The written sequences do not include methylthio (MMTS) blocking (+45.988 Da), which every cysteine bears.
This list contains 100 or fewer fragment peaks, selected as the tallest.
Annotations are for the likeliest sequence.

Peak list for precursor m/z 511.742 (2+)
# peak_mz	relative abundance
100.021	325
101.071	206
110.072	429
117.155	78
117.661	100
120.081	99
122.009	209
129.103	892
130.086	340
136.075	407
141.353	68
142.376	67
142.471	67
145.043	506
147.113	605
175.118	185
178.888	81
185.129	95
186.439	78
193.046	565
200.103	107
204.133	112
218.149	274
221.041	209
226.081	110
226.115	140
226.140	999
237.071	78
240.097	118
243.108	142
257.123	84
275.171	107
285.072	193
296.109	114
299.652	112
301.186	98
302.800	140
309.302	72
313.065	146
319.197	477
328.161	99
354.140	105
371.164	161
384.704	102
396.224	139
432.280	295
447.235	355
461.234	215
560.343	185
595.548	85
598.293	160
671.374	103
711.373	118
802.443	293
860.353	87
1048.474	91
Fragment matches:
147.113  y1 +K
218.149  y2 +A
319.197  y3 +T
432.280  y4 +L
560.343  y5 +Q
802.443  y7 +NQ
221.041  b2 +AC
129.103  y1-H2O
130.086  y1-NH3
301.186  y3-H2O
671.374  y6-NH3
193.046  a2
371.164  NQQ internal
101.071  imm(Q)
Suggested sequence: ACNQQLTAK
Probability: 99%
Mods: only the fixed ones | Chemical formula: C40H71N13O14S2 | Calculated mass: 1021.4685 Da | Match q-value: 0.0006 | Species: Homo sapiens | Stretches of unproven order: A1-C2, N3-Q4

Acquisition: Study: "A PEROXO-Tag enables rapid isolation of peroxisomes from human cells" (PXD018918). The sample was sourced from Homo sapiens. Experimental condition: strain: HEK293T; material: whole-cell lysate; extract: none (whole-cell digest); pool: Control-PEROXO and HA-PEROXO cells combined, high pH fractionated. The protein sample was treated with trypsin for digestion. The mass spectrometer was Q Exactive HF-X.